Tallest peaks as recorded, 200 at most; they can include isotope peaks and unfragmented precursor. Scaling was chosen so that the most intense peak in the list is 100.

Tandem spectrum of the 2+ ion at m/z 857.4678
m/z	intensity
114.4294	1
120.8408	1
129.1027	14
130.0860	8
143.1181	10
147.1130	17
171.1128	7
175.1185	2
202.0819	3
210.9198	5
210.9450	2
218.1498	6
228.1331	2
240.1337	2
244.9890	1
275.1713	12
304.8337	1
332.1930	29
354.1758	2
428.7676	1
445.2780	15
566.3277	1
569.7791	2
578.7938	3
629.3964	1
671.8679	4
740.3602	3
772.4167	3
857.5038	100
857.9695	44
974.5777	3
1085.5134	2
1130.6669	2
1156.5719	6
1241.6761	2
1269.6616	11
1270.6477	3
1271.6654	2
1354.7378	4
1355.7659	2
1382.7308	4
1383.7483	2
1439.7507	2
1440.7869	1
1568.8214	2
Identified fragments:
ion	m/z
y1	147.1130
y2	218.1498
y3	275.1713
y4	332.1930
y5	445.2780
y7	629.3964
y10	974.5777
y11	1130.6669
y13²⁺	671.8679
y15²⁺	772.4167
b2	171.1128
b7	740.3602
b11	1156.5719
b11²⁺	578.7938
b12	1269.6616
b13	1382.7308
b14	1439.7507
y1-H2O	129.1027
y1-NH3	130.0860
b3-H2O	240.1337
b4-H2O	354.1758
b11-H2O²⁺	569.7791
a2	143.1181
internal SN	202.0819
internal IGG	228.1331
Likeliest peptide: AVSNPDRPFTAIIGGAK - high, 99%
Modified residues: none
Calculated mass: 1712.9210 Da
Mass error: +0.0 ppm
Intensity explained: 48%
From protein: Phosphoglycerate kinase (pgk, P40924)
Taxon: Bacillus subtilis
Order not fixed by the main ion series: A1-V2, S3-N4, P5-D6, P8-T10

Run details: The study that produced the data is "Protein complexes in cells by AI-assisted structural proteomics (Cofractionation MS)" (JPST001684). Sample from Bacillus subtilis subsp. subtilis str. 168. Sample conditions: strain: 168. Digested with trypsin. Spectrometer: Q Exactive.